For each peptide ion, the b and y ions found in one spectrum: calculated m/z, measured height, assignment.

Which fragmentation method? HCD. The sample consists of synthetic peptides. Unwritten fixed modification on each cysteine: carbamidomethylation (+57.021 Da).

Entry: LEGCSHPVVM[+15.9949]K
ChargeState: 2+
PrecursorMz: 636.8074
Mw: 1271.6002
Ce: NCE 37
Mz: [147.113,243.134,294.148,300.155,363.702,393.217,440.703,460.186,487.233,490.237,492.285,515.744,580.265,589.338,684.277,726.397,781.330,813.429,880.398,973.459,979.467,1030.481,1159.523]
i: [0.42,0.76,0.80,0.15,0.05,0.43,0.07,0.03,0.03,0.03,0.08,0.17,0.19,1.00,0.47,0.10,0.12,0.17,0.30,0.06,0.26,0.35,0.08]
ann: ["y1","b2","y2","b3","y6++","y3","b8++","b4","y8++","b9++","y4","y9++","y10++","y5","b6","y6","b7","y7","b8","y8","b9","y9","y10"]

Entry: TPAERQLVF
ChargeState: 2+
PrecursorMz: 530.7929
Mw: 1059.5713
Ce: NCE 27
Mz: [166.086,199.108,265.155,270.145,342.177,398.719,431.743,448.253,480.269,506.297,555.289,662.398,683.347,791.441,796.431,862.478,895.500,959.531]
i: [0.68,0.25,0.46,0.09,0.16,1.00,0.03,0.84,0.96,0.01,0.03,0.11,0.16,0.19,0.98,0.71,0.50,0.18]
ann: ["y1","b2","y2","b3","b6++","b7++","y7++","b8++","y8++","y4","b5","y5","b6","y6","b7","y7","b8","y8"]

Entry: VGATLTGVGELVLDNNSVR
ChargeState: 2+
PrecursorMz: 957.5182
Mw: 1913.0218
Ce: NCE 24
Mz: [157.097,175.119,228.134,274.187,329.182,361.219,442.266,475.262,543.314,589.305,600.335,686.365,699.404,704.332,736.889,756.425,793.431,817.416,843.955,879.473,885.468,916.485,998.552,1029.569,1097.620,1158.611,1210.704,1215.633,1314.701,1325.731,1371.723,1472.770,1585.854,1686.902]
i: [0.01,0.08,0.03,0.03,0.08,0.04,0.14,0.05,0.10,0.18,0.15,0.01,0.22,0.28,0.04,0.04,0.05,0.50,0.03,0.01,0.11,0.36,0.13,0.23,0.14,0.13,0.04,1.00,0.16,0.03,0.45,0.38,0.06,0.01]
ann: ["b2","y1","b3","y2","b4","y3","b5","y4","b6","y5","b7","y13++","b8","y6","y14++","b9","y15++","y7","y16++","y17++","b10","y8","b11","y9","b12","y10","b13","y11","y12","b14","y13","y14","y15","y16"]

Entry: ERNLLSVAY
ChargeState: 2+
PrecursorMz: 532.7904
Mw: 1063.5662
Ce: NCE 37
Mz: [182.081,253.118,257.143,286.151,357.201,400.194,513.278,626.362,713.394,812.462,883.500]
i: [1.00,0.38,0.01,0.04,0.04,0.06,0.18,0.19,0.68,0.41,0.19]
ann: ["y1","y2","b4++","b2","b6++","b3","b4","b5","b6","b7","b8"]

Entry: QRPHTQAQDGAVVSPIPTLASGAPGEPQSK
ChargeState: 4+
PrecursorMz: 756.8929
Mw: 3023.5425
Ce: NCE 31
Mz: [147.113,234.145,285.167,371.690,410.215,459.256,474.244,492.583,519.279,531.757,560.268,595.787,620.326,645.320,670.346,690.036,694.855,738.371,742.373,748.385,786.898,813.410,819.422,843.440,870.432,942.490,947.481,957.464,1028.501,1062.508,1141.585,1190.566,1242.632,1289.635,1339.685,1388.703,1475.735]
i: [0.04,0.09,0.09,0.19,0.03,0.64,0.06,0.05,0.05,0.05,0.16,0.70,0.03,0.71,0.14,0.03,0.27,0.40,1.00,0.06,0.17,0.10,0.05,0.55,0.26,0.10,0.04,0.31,0.24,0.06,0.06,0.07,0.04,0.06,0.10,0.06,0.05]
ann: ["y1","y2","b2","y7++","b7++","y4","b8++","b14+++","b4","b9++","b10++","b11++","b5","y6","y14++","b20+++","b13++","b14++","y7","b6","b15++","y8","b7","b16++","y9","b18++","b8","y10","y11","b9","y12","b11","y13","b12","y14","b13","b14"]

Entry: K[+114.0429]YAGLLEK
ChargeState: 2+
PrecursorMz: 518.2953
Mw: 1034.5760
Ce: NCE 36
Mz: [147.113,276.155,389.239,406.208,477.246,502.324,534.267,559.345,630.382,647.351,760.435,793.445]
i: [0.38,0.32,0.29,0.07,0.10,0.06,0.07,0.30,1.00,0.18,0.06,0.56]
ann: ["y1","y2","y3","b2","b3","y4","b4","y5","y6","b5","b6","y7"]

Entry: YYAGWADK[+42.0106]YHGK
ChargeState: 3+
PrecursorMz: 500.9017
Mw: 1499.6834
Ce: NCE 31
Mz: [147.113,204.134,327.134,337.685,341.193,395.198,398.171,430.717,504.257,523.756,552.267,587.786,669.317,674.362,789.389,860.426,1046.505,1103.527,1174.564]
i: [0.05,0.25,0.20,0.05,0.31,0.05,0.01,0.15,0.20,0.24,0.34,0.36,0.09,0.26,0.62,1.00,0.08,0.17,0.04]
ann: ["y1","y2","b2","y5++","y3","y6++","b3","y7++","y4","y8++","y9++","y10++","y11++","y5","y6","y7","y8","y9","y10"]